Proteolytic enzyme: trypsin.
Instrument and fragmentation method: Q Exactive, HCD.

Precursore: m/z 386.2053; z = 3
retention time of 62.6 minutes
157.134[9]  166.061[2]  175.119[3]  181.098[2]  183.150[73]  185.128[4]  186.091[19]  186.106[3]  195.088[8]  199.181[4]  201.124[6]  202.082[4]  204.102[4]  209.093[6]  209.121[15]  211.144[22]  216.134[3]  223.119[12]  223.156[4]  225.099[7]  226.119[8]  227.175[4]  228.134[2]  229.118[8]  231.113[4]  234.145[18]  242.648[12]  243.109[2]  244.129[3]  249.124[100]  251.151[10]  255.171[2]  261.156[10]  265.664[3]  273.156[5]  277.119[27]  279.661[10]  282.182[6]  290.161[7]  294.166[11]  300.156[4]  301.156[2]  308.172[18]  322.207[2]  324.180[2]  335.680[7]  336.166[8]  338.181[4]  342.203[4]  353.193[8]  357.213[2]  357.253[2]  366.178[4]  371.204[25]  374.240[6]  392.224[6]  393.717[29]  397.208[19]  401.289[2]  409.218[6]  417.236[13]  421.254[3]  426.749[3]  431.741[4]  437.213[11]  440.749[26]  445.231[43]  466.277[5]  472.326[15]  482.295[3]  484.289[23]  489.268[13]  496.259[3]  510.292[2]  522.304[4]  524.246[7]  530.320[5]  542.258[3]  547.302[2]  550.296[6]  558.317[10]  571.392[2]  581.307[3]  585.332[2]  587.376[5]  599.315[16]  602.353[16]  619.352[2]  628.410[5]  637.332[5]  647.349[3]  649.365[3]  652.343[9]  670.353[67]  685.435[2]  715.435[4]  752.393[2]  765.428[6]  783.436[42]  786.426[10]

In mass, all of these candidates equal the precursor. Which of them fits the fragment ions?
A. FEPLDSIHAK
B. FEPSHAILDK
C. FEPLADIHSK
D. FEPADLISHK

Answer: C
How many b and y ions match? 6 for A, 4 for B, 12 for C and 8 for D.

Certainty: 99%
Peak assignments: y2 234.145, y3 371.204, y3(2+) 186.106, y4 484.289, y4(2+) 242.648, y5 599.315, y6 670.353, y6(2+) 335.680, y7 783.436, y7(2+) 392.224, y8(2+) 440.749, y8(3+) 294.166, b2 277.119, y2-18 216.134, y3-18 353.193, y4-18 466.277, y5-18 581.307, y6-18 652.343, y7-18 765.428, y8-18(2+) 431.741, a2 249.124, internal LA-28 157.134, internal PL-28 183.150, internal LA 185.128, internal DI-28 201.124, internal PL 211.144, internal IH-28 223.156, internal HS 225.099, internal DI 229.118, internal IH 251.151, internal PLA 282.182, internal LAD 300.156, internal IHS 338.181, internal DIH 366.178, internal PLAD 397.208, internal ADIH 437.213, internal PLADI 510.292, internal PLADIH 647.349